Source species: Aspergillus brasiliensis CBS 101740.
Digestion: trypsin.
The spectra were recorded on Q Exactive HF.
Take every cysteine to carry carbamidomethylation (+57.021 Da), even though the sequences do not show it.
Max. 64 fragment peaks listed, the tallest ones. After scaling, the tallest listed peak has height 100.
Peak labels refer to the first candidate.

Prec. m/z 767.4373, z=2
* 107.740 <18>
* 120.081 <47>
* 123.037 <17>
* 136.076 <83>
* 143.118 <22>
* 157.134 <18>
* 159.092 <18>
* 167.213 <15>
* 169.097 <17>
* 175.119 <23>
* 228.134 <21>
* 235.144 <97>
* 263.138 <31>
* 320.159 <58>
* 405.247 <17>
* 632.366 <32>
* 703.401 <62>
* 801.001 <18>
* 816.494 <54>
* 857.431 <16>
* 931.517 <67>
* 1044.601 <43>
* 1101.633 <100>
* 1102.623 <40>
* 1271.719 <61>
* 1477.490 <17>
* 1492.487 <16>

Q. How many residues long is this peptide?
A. Its length is 15 residues.

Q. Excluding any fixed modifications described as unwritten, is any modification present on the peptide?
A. No, nothing to report.

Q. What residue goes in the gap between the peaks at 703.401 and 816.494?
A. The gap equals 113.093 and corresponds to leucine or isoleucine (L/I), which has a residue mass of 113.084.

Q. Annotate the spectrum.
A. 136.076 imm Y; 175.119 y1+; 228.134 internal-GLG; 235.144 a2+; 263.138 b2+; 320.159 b3+; 632.366 y6+; 703.401 y7+; 816.494 y8+; 931.517 y9+; 1044.601 y10+; 1101.633 y11+; 1271.719 y13+

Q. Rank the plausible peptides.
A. YVGLGLDIASALVSR
Match confidence: secure, 99%
Also possible: none close

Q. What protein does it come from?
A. Heme haloperoxidase family profile domain-containing protein (ASPBRDRAFT_192007, A0A1L9UVW2), residues 50 to 64.

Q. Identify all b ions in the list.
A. b2 and b3.